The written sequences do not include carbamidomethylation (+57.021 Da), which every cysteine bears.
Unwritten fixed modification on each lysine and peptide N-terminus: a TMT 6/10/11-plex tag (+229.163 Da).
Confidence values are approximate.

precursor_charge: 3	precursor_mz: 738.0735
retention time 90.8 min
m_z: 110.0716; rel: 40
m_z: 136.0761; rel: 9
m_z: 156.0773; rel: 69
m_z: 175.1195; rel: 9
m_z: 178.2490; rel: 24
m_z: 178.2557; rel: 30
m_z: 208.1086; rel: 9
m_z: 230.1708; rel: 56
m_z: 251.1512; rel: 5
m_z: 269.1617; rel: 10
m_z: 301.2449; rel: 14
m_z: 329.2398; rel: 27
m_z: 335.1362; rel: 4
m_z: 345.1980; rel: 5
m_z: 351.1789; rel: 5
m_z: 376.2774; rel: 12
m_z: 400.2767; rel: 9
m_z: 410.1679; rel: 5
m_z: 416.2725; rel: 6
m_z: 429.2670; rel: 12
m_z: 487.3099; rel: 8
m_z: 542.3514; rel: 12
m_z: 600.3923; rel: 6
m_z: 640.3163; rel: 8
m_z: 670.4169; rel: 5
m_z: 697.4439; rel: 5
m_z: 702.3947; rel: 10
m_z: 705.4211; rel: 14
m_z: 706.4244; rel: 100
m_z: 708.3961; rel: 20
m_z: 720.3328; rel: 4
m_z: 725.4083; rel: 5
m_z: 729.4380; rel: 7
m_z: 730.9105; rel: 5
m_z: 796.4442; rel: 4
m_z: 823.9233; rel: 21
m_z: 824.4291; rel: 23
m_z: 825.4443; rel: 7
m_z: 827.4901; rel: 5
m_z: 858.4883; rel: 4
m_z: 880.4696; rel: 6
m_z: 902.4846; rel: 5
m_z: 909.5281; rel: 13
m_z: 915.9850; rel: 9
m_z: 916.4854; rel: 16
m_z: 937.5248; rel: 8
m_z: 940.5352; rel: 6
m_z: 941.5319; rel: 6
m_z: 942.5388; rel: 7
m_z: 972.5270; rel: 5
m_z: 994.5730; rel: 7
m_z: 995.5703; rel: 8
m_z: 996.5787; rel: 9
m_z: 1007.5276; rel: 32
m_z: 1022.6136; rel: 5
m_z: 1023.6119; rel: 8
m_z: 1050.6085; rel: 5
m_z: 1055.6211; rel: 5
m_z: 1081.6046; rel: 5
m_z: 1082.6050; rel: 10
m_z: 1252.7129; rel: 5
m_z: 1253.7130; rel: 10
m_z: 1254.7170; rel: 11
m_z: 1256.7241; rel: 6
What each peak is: 110.07 imm(H), 136.08 imm(Y), 156.08 y1, 230.17 intact tag, 251.15 y2-18, 269.16 y2, 301.24 a1, 329.24 b1, 400.28 b2, 487.31 b3, 600.39 b4, 640.32 int PNRSAN, 729.44 b5, 823.92 b13^2, 824.43 b13^2 isotope, 880.47 b14^2, 915.99 b15^2, 916.49 b15^2 isotope, 972.53 b16^2, 1007.53 b7
Hits:
1. VASIEYDPNRSANIALLH, 0.99
Monoisotopic mass: 2211.1851 Da
Matched intensity: 45%
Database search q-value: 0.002
Protein: Large ribosomal subunit protein uL2 (rplB, B8G1W9)
Location: 78-95
Organism: Desulfitobacterium hafniense
Measured neutral mass: 2211.199 Da
Specificity: one end was not made by the enzyme
Order not fixed by the main ion series: Y6-D7, P8-N13

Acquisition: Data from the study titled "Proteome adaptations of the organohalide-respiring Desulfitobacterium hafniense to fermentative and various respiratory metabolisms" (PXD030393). Sample organism: Desulfitobacterium hafniense DCB-2. Experimental condition: strain: DCB-2; material: cells; extract: OFF-Gel peptide fraction; fraction: 05. For digestion, trypsin was used. Acquisition: HCD on Orbitrap Fusion Lumos.